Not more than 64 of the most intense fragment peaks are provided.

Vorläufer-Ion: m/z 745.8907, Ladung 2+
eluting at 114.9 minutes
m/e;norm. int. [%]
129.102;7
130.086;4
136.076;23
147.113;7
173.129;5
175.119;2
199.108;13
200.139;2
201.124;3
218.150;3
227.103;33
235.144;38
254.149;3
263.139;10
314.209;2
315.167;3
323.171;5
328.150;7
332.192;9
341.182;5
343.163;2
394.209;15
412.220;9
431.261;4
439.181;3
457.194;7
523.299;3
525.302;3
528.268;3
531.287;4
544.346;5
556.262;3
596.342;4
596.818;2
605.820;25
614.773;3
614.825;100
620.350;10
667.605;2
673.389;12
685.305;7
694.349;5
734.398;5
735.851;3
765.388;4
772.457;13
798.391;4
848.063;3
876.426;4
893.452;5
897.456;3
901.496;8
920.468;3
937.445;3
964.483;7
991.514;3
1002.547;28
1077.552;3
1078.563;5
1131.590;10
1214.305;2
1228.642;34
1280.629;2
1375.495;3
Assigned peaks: 147.113 = y1 +K; 218.150 = y2 +A; 332.192 = y3 +N; 431.261 = y4 +V; 544.346 = y5 +I; 673.389 = y6 +E; 772.457 = y7 +V; 901.496 = y8 +E; 1002.547 = y9 +T; 1131.590 = y10 +E; 1228.642 = y11 +P; 614.825 = y11++; 263.139 = b2 +YV; 129.102 = y1-H2O; 130.086 = y1-NH3; 200.139 = y2-H2O; 201.124 = y2-NH3; 315.167 = y3-NH3; 605.820 = y11-H2O++; 235.144 = a2; 199.108 = int PE-CO; 227.103 = int PE; 328.150 = int PET; 457.194 = int PETE; 556.262 = int PETEV; 685.305 = int PETEVE; 136.076 = immonium Y
Peptide: YVPETEVEIVNAK, probability 99%
PTMs: none; Elemental formula: C67H107N15O23; Monoisotopic mass: 1489.7664 Da; Error: +0.3 ppm; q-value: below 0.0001; Organism: Drosophila melanogaster; Measured neutral mass: 1489.767 Da; Order taken from the database: Y1-V2

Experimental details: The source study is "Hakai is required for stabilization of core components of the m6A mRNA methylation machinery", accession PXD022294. Sampled organism(s): Drosophila melanogaster. Sample conditions: strain: S2R+; material: cells; genotype: control knockdown (lacZ dsRNA). The protein sample was treated with trypsin for digestion. MS instrument: Q Exactive Plus | fragmentation: HCD.